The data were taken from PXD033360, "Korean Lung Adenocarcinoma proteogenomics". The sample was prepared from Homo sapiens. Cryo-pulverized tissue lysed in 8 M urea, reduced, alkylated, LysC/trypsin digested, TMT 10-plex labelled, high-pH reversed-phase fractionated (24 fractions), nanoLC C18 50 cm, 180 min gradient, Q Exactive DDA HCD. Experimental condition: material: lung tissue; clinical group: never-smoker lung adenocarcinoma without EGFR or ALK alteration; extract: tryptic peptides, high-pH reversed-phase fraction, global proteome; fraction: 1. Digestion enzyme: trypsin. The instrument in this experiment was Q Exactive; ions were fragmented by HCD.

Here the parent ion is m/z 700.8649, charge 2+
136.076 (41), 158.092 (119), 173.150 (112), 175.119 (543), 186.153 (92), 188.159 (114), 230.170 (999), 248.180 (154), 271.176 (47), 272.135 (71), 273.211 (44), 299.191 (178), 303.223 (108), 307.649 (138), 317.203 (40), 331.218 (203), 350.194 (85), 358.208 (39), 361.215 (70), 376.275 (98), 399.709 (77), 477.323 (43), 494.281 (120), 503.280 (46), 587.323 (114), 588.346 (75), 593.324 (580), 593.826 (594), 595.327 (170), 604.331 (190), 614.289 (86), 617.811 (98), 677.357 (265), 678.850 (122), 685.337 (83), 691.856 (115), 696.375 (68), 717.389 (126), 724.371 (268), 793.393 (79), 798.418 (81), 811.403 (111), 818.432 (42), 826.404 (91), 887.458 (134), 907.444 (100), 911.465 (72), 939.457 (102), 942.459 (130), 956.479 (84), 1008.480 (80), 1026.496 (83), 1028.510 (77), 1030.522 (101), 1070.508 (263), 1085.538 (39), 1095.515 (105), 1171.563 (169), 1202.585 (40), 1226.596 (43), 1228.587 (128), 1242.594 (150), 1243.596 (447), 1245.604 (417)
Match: [+229.1629]-TYTESQSSLR
Confidence in the match: 99%
Mods: a TMT 6/10/11-plex tag on the N-terminus
Error: +0.5 ppm
Matched intensity: 43%
Bonds covered: 8 of 9
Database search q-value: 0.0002
Taxon: Homo sapiens
Precursor neutral mass: 1399.715 Da
Residues whose order the peaks leave open: S8-L9
Peak annotations:
136.076 immonium Y
158.092 y1-NH3
175.119 y1
230.170 cleaved tag
271.176 y2-NH3
303.223 a1
331.218 b1
358.208 y3-NH3
494.281 b2
595.327 b3
677.357 y6
691.856 prec-H2O^2
696.375 a4
724.371 b4
793.393 b5-H2O
811.403 b5
907.444 y8
911.465 a6
939.457 b6
1008.480 b7-H2O
1026.496 b7
1070.508 y9
1095.515 b8-H2O
1226.596 b9